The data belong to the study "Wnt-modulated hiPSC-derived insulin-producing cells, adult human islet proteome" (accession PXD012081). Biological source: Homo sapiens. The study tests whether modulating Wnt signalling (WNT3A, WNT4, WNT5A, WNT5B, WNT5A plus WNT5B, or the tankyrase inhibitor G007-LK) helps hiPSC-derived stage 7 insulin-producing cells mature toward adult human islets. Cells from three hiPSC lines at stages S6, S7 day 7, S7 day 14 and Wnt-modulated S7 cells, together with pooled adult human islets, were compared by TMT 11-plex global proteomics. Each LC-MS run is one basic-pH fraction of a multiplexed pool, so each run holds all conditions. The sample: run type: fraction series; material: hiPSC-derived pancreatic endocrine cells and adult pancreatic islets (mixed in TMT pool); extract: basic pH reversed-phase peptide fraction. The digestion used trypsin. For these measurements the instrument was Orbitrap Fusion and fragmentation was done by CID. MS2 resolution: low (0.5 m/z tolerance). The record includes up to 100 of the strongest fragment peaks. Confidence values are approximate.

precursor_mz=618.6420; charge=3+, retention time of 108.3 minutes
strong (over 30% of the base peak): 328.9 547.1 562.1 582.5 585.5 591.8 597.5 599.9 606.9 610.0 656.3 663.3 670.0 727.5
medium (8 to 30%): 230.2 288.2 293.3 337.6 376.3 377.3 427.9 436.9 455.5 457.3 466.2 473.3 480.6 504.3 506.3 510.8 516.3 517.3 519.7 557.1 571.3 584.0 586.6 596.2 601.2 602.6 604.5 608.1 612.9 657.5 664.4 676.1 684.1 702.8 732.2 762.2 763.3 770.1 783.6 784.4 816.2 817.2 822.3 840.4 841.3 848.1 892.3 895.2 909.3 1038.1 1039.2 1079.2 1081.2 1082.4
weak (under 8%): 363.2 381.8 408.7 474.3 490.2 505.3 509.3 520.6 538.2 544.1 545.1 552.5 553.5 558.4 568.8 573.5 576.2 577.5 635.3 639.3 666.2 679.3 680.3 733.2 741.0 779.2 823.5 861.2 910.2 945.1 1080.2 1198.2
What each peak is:
  288.2 y2 +LR
  516.3 y4 +DI
  663.3 y5 +M[Oxidation]
  762.2 y6 +V
  381.8 y6²⁺
  909.3 y7 +M[Oxidation]
  455.5 y7²⁺
  519.7 y8²⁺ +E
  599.9 y9²⁺ +C[Carbamidomethyl]
  635.3 y10²⁺ +A
  457.3 b2 +[TMT6plex]-VQ
  585.5 b3 +Q
  656.3 b4 +A
  816.2 b5 +C[Carbamidomethyl]
  473.3 b6²⁺ +E
  547.1 b7²⁺ +M[Oxidation]
  596.2 b8²⁺ +V
  670.0 b9²⁺ +M[Oxidation]
  727.5 b10²⁺ +D
  840.4 b12²⁺ +IL
  639.3 b4-NH3
  328.9 b4²⁺ or b1
  612.9 precursor-H2O³⁺
  517.3 y4 M+1
  586.6 b3 M+1
  657.5 b4 M+1
  664.4 y5 M+1
  817.2 b5 M+1
  910.2 y7 M+1
Peptide call: [TMT6plex]-VQQAC[Carbamidomethyl]EM[Oxidation]VM[Oxidation]DILR
Reliability: 0.99
Other contenders: none close
Elemental formula: C73[13C]4H133N20[15N]O25S3; Monoisotopic mass: 1852.9048 Da; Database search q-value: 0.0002; Source protein: Far upstream element-binding protein 2 (KHSRP, Q92945); Residues: 292-304; Taxon: Homo sapiens; Residues the ladder does not order: V1-Q2